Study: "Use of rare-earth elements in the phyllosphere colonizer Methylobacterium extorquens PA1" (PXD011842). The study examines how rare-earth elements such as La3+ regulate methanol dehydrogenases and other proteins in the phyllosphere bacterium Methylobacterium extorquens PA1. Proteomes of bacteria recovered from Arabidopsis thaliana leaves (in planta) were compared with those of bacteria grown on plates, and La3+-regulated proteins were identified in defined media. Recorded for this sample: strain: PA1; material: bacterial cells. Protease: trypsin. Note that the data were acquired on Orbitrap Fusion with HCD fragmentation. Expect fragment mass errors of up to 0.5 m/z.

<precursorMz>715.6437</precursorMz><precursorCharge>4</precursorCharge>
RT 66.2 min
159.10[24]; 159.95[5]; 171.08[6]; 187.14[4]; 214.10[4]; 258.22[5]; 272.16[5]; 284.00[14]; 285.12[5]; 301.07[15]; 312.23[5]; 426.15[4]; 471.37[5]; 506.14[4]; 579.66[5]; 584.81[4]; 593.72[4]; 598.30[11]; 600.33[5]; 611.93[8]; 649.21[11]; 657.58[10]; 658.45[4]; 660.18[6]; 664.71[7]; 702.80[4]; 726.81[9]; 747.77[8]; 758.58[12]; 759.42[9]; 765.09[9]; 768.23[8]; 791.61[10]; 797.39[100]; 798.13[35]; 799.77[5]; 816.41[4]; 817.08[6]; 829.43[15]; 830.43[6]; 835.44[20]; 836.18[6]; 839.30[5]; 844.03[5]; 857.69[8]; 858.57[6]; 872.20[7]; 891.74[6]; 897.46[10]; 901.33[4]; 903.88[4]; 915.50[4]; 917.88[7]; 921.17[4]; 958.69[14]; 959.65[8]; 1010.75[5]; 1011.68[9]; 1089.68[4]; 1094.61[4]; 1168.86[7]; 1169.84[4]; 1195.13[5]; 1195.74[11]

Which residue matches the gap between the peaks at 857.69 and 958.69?
They sit 101.00 apart, and that matches threonine (T) (residue mass 101.05).

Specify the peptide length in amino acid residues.
Residues: 27.

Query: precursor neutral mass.
Subtract 1.00728 from the m/z and multiply the result by 4: 2858.546 Da.

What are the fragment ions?
y6++ (301.07) | y7 (657.58) | y8 (758.58) | y9 (857.69) | y10 (958.69) | y12 (1168.86) | y13++ (649.21) | y21+++ (726.81) | y22+++ (765.09) | y23+++ (797.39) | y24+++ (835.44) | y25+++ (897.46) | b4 (471.37) | y24-H2O+++ (829.43) | Imm-W (159.10) | y7 M+1 (658.45) | y9 M+1 (858.57) | y10 M+1 (959.65) | y12 M+1 (1169.84)

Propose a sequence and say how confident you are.
VAWNPDQDVVRPADKPITVTGGVVGLR [near certain, 99%]

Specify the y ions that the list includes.
y6, y7, y8, y9, y10, y12, y13, y21, y22, y23, y24 and y25.

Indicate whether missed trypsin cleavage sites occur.
No missed sites.

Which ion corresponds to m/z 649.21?
The signal at m/z 649.21 corresponds to y13++, namely the last 13 residues (KPITVTGGVVGLR), charge 2+.

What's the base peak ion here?
The peak at m/z 797.39 is assigned to y23+++, which represents the last 23 residues (PDQDVVRPADKPITVTGGVVGLR), charge 3+.